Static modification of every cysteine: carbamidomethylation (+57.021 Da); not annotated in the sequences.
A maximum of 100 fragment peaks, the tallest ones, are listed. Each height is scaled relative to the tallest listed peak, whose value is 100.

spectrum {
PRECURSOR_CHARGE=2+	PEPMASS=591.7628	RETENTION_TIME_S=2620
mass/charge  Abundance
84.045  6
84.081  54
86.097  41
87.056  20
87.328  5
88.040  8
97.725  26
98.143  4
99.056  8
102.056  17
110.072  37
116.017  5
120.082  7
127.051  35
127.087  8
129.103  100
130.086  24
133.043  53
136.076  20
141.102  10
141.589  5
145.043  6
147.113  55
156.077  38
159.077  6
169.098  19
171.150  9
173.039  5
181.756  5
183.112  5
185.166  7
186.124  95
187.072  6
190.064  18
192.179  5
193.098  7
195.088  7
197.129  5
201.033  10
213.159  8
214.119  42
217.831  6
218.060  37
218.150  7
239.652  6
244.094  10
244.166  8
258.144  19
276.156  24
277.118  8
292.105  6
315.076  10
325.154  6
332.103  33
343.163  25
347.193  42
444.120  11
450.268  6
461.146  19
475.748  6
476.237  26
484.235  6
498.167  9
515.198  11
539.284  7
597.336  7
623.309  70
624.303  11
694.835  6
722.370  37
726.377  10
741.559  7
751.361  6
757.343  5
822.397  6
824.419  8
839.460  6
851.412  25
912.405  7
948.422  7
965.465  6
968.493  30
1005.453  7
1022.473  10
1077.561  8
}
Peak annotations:
mz,ion
147.11,y1 +K
276.16,y2 +E
347.19,y3 +A
476.24,y4 +E
623.31,y5 +F
722.37,y6 +V
851.41,y7 +E
965.47,y8 +N
1022.47,y9 +G
218.06,b2 +CG
332.10,b3 +N
461.15,b4 +E
129.10,y1-H2O
130.09,y1-NH3
258.14,y2-H2O
1005.45,y9-NH3
315.08,b3-NH3
444.12,b4-NH3
133.04,a1
190.06,a2
325.15,NEV-H2O internal
343.16,NEV internal
84.05,imm. E-H2O
84.08,imm. K-NH3
87.06,imm. N
102.06,imm. E
120.08,imm. F
Putative IDs: {"CGNEVFEAEK": "high, 99%"}
Error: +7.4 ppm; Intensity explained: 51%; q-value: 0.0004; Source protein: Cysteine and glycine-rich protein (muscle Lim 1.2, I2G9D7); Position in protein: 118-127; Protein's organism: Nematostella vectensis; Neutral mass: 1181.511 Da; Peptide ends: one end was not made by the enzyme

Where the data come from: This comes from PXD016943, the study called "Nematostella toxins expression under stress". Sampled organism(s): Nematostella vectensis. Three female polyps per tube frozen in liquid nitrogen, lysed in 8 M urea/400 mM ammonium bicarbonate, centrifuged, BCA assay; 10 µg protein analysed by LC-MS/MS on Q Exactive Plus, label-free quantification, technical triplicates. Conditions of this sample: material: whole polyps (3 females pooled); strain: North Carolina population; treatment: control (20 °C, normal conditions). Enzymatic digestion was performed using trypsin. Fragmentation by HCD.